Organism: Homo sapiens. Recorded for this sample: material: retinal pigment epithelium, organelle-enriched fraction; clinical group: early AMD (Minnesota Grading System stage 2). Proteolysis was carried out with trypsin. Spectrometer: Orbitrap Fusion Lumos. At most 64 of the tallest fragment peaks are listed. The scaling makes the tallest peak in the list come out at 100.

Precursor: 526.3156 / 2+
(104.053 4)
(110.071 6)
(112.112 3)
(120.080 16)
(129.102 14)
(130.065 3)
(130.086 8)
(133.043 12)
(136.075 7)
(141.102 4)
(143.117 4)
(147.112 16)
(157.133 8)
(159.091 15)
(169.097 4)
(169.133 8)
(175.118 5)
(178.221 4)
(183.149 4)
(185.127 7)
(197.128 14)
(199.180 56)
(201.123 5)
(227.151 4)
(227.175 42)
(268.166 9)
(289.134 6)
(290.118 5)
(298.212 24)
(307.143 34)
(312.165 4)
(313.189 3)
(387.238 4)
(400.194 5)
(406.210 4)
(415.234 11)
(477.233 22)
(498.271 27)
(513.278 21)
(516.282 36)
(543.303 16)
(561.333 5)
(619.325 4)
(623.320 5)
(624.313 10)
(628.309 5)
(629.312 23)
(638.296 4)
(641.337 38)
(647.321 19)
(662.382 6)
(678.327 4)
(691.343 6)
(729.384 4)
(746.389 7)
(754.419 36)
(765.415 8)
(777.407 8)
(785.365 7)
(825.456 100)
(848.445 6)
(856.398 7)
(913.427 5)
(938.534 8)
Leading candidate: LLALQLD(-h2o)QR
Assignment confidence: strong, 90%
Elemental formula: C47H82N14O13
Theoretical neutral mass: 1050.6186 Da
Error: -1.8 ppm
Explained intensity: 45%
Cleavages seen: 7 of 8
Organism: Homo sapiens
Peaks accounted for:
(104.053 4) = ?
(110.071 6) = ?
(112.112 3) = ?
(120.080 16) = ?
(129.102 14) = ?
(130.065 3) = ?
(130.086 8) = ?
(133.043 12) = ?
(136.075 7) = ?
(141.102 4) = ?
(143.117 4) = ?
(147.112 16) = ?
(157.133 8) = internal LA-CO
(159.091 15) = ?
(169.097 4) = ?
(169.133 8) = ?
(175.118 5) = y1
(178.221 4) = ?
(183.149 4) = ?
(185.127 7) = internal LA
(197.128 14) = ?
(199.180 56) = a2
(201.123 5) = ?
(227.151 4) = ?
(227.175 42) = b2
(268.166 9) = ?
(289.134 6) = ?
(290.118 5) = ?
(298.212 24) = b3
(307.143 34) = ?
(312.165 4) = y5-H2O++
(313.189 3) = internal ALQ
(387.238 4) = ?
(400.194 5) = y3
(406.210 4) = ?
(415.234 11) = ?
(477.233 22) = ?
(498.271 27) = ?
(513.278 21) = y4
(516.282 36) = ?
(543.303 16) = ?
(561.333 5) = ?
(619.325 4) = ?
(623.320 5) = y5-H2O
(624.313 10) = y5-NH3
(628.309 5) = ?
(629.312 23) = ?
(638.296 4) = ?
(641.337 38) = y5
(647.321 19) = ?
(662.382 6) = ?
(678.327 4) = ?
(691.343 6) = ?
(729.384 4) = ?
(746.389 7) = ?
(754.419 36) = y6
(765.415 8) = ?
(777.407 8) = ?
(785.365 7) = ?
(825.456 100) = y7
(848.445 6) = ?
(856.398 7) = ?
(913.427 5) = ?
(938.534 8) = y8